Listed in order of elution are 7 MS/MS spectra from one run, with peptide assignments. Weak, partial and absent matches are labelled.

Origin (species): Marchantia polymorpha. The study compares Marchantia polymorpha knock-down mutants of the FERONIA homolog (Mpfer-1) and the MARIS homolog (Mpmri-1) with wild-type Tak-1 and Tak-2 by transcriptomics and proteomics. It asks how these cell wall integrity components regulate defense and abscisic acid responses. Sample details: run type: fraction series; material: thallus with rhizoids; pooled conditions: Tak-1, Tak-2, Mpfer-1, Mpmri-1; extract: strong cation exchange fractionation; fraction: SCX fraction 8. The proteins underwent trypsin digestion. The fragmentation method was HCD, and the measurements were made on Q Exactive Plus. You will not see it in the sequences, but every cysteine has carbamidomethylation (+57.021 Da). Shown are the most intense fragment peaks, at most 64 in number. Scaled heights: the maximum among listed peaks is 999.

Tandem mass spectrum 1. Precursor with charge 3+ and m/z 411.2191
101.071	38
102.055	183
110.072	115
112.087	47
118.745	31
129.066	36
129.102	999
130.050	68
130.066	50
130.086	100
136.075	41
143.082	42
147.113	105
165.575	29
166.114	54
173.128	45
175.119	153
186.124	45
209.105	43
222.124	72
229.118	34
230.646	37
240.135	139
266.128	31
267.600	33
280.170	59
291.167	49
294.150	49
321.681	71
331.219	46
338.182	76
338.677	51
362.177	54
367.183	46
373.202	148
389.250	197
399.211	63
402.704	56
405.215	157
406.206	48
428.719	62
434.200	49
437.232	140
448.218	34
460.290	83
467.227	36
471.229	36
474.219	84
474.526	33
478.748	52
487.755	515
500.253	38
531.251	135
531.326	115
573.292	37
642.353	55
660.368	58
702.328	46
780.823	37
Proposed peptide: EKTQGEVERR
P(correct): 0.80
Identified fragments:
imm(Q)	101.071
a1+	102.055
imm(R-NH3)	112.087
y2++	166.114
y1+	175.119
y3-NH3++	222.124
b2-H2O+	240.135
y4++	280.170
y2+	331.219
y6++	373.202
p-H2O+++	405.215
y7-NH3++	428.719
y7++	437.232
y8-H2O++	478.748
y8++	487.755

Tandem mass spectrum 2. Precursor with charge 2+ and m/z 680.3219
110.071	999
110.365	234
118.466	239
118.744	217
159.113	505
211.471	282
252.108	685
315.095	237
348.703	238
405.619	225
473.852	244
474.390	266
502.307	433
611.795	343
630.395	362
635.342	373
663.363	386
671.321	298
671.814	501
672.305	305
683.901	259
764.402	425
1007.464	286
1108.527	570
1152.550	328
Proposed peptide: not identified

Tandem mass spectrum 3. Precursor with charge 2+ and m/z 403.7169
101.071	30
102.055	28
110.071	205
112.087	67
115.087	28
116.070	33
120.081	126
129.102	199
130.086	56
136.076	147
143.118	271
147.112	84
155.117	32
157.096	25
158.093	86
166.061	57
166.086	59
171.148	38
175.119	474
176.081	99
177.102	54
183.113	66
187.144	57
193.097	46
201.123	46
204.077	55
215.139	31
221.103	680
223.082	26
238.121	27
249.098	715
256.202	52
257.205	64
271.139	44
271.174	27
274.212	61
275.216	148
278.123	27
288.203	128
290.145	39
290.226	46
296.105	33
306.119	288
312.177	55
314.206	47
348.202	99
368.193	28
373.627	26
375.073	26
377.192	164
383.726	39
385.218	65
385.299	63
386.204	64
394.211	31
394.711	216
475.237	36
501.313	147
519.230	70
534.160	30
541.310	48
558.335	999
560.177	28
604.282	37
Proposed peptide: none found

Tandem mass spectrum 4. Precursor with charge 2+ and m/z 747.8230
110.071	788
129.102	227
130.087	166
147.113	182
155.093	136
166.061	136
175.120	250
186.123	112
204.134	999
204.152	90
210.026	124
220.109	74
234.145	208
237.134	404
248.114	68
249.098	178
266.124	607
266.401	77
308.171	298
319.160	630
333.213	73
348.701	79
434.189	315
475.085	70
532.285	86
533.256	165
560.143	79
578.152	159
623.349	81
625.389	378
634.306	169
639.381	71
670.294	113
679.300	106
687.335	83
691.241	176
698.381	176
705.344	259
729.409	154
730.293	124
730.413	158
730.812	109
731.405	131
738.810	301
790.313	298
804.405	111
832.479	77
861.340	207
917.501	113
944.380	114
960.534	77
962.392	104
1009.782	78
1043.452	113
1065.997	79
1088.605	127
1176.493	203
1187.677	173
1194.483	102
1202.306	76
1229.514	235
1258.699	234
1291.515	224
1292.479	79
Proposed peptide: none found
Some peaks fit a peptide that may have been co-isolated: VHAVQQETVAVVSK, charge 2, m/z 747.92; its peaks: y1+ 147.113, y2+ 234.145, b2+ 237.134, b3+ 308.171, y3+ 333.213, y8+ 832.479, y9+ 960.534, y12+ 1258.699

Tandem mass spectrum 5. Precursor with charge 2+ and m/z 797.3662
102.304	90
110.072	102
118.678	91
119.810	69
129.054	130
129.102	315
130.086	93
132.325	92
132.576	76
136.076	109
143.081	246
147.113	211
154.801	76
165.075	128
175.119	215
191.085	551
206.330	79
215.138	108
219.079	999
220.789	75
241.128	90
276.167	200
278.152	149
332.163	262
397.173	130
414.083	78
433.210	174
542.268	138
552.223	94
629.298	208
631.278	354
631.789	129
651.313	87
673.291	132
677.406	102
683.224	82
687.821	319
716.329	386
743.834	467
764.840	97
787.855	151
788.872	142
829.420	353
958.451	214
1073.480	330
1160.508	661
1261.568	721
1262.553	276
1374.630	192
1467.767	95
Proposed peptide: no reliable match

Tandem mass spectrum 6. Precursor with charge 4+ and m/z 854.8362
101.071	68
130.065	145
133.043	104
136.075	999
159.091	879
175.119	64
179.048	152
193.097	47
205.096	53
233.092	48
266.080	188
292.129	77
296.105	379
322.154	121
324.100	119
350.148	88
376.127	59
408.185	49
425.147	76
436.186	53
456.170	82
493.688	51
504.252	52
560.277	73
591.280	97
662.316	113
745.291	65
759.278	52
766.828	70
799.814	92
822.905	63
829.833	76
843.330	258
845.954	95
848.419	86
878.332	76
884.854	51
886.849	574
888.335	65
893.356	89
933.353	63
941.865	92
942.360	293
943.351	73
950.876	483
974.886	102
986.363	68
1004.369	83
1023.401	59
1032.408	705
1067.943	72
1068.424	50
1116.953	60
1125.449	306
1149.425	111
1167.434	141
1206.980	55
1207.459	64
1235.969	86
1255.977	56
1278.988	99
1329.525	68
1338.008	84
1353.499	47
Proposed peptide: unknown

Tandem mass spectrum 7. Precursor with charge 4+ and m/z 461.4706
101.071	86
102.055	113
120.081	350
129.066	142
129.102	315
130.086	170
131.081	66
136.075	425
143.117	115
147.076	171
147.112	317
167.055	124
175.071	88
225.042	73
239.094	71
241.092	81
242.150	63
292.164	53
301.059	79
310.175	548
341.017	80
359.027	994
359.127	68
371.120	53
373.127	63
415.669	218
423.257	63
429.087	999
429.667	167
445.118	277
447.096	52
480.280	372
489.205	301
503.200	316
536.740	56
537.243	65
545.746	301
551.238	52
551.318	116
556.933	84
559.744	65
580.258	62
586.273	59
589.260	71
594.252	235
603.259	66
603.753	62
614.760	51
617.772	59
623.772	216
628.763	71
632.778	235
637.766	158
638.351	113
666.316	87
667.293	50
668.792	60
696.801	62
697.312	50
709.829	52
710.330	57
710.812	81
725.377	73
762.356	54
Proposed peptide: no peptide assigned